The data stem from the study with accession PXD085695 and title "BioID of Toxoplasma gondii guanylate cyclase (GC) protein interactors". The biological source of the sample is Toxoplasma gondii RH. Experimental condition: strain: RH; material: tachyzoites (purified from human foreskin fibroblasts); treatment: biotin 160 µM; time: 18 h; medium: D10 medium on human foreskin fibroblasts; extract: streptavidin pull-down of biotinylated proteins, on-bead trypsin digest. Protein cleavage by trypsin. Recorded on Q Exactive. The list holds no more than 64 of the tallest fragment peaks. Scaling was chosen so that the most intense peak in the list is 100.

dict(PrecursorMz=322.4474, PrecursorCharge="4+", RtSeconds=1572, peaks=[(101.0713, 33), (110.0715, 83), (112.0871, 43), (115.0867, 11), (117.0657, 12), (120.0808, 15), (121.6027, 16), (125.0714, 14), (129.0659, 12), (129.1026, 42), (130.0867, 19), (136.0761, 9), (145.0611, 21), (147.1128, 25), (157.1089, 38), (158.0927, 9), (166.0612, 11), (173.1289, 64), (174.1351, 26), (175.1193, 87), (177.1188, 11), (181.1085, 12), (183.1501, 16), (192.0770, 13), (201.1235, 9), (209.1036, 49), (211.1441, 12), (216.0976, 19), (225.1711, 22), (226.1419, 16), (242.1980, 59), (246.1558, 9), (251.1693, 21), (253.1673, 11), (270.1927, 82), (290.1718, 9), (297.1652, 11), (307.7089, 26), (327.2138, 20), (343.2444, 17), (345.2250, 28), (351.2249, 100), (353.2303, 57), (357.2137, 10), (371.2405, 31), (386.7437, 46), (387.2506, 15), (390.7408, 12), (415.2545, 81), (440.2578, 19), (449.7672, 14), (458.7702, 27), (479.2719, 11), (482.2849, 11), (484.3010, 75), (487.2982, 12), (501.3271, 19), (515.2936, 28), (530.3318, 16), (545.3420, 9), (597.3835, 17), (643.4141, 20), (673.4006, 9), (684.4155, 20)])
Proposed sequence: RLTSGASLGLRR
Assignment confidence: 99%
Runners-up: none in contention
Molecular formula: C53H99N21O16
Calculated mass: 1285.7579 Da
Explained intensity: 66%
Backbone bonds with an ion: 8 of 11
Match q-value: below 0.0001
Neutral mass: 1285.760 Da
Order not fixed by the main ion series: R1-L2, G9-R11
Fragment assignments: 351.2249 y6²⁺, 175.1193 y1, 270.1927 b2, 415.2545 y8²⁺, 484.3010 y4-NH3, 173.1289 internal-SL-CO, 242.1980 a2, 353.2303 b3-H2O, 386.7437 y7²⁺, 112.0871 R-NH3 immonium, 157.1089 y1-H2O, 101.0713 internal-GA-CO, 371.2405 b3, 515.2936 b5, 458.7702 y9²⁺, 307.7089 y5²⁺, 251.1693 y4²⁺, 145.0611 internal-SG, 327.2138 internal-GLR, 684.4155 y6-NH3, 501.3271 y4, 440.2578 b4-H2O, 216.0976 internal-SGA, 343.2444 a3, 597.3835 y5-NH3, 449.7672 y9-H2O²⁺, 117.0657 internal-SG-CO, 129.0659 internal-GA, 487.2982 a5, 177.1188 b3-H2O²⁺, 253.1673 b2-NH3, 201.1235 internal-SL, 158.0927 y1-NH3